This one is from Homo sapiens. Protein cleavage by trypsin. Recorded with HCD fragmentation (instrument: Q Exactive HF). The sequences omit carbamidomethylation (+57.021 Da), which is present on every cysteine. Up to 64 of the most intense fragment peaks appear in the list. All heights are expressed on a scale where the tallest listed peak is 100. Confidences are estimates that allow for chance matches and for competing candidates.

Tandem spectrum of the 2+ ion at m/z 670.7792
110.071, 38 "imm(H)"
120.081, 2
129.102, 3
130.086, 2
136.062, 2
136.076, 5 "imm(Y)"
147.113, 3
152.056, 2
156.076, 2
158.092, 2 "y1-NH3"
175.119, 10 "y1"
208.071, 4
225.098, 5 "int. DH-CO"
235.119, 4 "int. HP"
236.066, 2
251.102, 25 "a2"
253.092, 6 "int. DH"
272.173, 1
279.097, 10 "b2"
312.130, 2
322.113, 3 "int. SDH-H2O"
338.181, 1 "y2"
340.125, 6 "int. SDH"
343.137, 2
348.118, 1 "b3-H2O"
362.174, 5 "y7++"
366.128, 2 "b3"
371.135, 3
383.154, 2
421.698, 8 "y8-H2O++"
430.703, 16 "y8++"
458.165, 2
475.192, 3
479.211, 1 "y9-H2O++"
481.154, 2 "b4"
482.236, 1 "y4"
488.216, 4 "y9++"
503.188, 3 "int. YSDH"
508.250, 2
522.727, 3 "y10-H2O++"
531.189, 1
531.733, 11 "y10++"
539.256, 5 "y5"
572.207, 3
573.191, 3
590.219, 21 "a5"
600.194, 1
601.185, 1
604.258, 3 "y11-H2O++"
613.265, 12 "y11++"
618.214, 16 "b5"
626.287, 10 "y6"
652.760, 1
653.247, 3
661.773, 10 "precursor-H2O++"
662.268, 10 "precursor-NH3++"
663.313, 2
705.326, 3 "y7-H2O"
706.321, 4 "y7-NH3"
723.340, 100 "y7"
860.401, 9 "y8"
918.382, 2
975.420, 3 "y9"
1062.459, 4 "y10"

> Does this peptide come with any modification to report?
No, nothing to report.

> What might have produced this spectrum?
#1 DYSDHPSGGSYR	secure

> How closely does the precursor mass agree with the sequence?
By calculation the m/z is 670.7787, which means an error of +0.7 ppm.

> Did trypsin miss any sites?
None present.

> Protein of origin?
RNA-binding motif protein, X chromosome (RBMX, P38159), residues 271 to 282 (other genes whose proteins hold it: 1).

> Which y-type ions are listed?
y1, y2, y4, y5, y6, y7, y8, y9, y10 and y11.